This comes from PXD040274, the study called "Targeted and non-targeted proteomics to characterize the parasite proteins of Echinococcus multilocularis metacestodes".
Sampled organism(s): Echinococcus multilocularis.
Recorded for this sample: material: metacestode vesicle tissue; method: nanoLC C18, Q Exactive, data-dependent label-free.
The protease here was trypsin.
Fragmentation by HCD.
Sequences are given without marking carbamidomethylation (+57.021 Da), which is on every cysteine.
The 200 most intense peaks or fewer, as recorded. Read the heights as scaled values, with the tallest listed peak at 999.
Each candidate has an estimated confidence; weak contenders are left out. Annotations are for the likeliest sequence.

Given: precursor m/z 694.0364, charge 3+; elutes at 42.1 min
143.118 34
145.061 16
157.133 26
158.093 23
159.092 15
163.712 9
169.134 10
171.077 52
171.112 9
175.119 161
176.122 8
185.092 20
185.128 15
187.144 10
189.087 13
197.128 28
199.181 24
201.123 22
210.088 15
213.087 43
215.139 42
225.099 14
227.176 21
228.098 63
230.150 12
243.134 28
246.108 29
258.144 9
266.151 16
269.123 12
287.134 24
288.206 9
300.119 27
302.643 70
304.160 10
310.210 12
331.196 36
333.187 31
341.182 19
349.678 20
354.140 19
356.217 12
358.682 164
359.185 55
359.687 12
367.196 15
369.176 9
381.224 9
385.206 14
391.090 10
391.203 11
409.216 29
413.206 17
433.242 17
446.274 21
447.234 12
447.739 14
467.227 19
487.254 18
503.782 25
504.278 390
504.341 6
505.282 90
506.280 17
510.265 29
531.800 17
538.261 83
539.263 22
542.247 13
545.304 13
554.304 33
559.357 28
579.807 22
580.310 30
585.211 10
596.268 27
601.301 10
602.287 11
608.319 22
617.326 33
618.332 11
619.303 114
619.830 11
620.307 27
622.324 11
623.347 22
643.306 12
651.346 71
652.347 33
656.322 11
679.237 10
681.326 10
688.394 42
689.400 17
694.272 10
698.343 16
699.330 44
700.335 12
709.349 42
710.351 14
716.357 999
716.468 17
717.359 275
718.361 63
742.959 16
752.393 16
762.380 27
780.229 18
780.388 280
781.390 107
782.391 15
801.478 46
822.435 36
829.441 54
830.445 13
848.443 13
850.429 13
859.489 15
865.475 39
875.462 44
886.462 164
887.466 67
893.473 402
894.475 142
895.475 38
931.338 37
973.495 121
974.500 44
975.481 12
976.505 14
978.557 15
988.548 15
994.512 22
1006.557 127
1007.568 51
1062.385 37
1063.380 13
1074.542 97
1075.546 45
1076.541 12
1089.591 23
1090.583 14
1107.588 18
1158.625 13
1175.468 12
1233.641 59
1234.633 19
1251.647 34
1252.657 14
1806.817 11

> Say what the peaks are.
mz,ion
175.12,y1
304.16,y2
504.28,y4
619.30,y5
716.36,y6
358.68,y6^2
829.44,y7
886.46,y8
973.50,y9
487.25,y9^2
1074.54,y10
185.13,b2
409.22,b4
538.26,b5
651.35,b6
780.39,b7
893.47,b8
1006.56,b9
503.78,b9^2
554.30,b10^2
1251.65,b12
158.09,y1-17
287.13,y2-17
698.34,y6-18
699.33,y6-17
349.68,y6-18^2
762.38,b7-18
875.46,b8-18
988.55,b9-18
1089.59,b10-18
545.30,b10-18^2
1233.64,b12-18
617.33,b12-18^2
157.13,a2
381.22,a4
510.27,a5
623.35,a6
752.39,a7
865.48,a8
978.56,a9
143.12,int GI-28
145.06,int SG
171.08,int TS-18
171.11,int GI
185.09,int PD-28
187.14,int LT-28
189.09,int TS
197.13,int LT-18
199.18,int LL-28
201.12,int LS
213.09,int PD
215.14,int LT
225.10,int SH
227.18,int LL
228.10,int TSG-18
243.13,int EL
246.11,int TSG
258.14,int SGI
300.12,int PDS
354.14,int SHE
356.22,int LEL
413.21,int IPDS
467.23,int LSHE
542.25,int PDSLE
176.12,y1+i
359.19,y6^2+i
359.69,y6^2+2i
505.28,y4+i
506.28,y4+2i
539.26,b5+i
620.31,y5+i
652.35,b6+i
700.34,y6-17+i
717.36,y6+i
718.36,y6+2i
781.39,b7+i
782.39,b7+2i
830.45,y7+i
887.47,y8+i
894.48,b8+i
895.48,b8+2i
974.50,y9+i
1007.57,b9+i
1075.55,y10+i
1076.54,y10+2i
1252.66,b12+i

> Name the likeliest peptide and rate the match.
1) ALSHELELLTSGIPDSLER (99%)

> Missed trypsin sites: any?
None present.

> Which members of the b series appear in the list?
b2, b4, b5, b6, b7, b8, b9, b10 and b12.

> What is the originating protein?
UTP--glucose-1-phosphate uridylyltransferase (EmuJ_000843500, A0A068Y7S5), residues 15 to 33.

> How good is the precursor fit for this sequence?
The theoretical m/z is 694.0355, which gives an error of +1.2 ppm.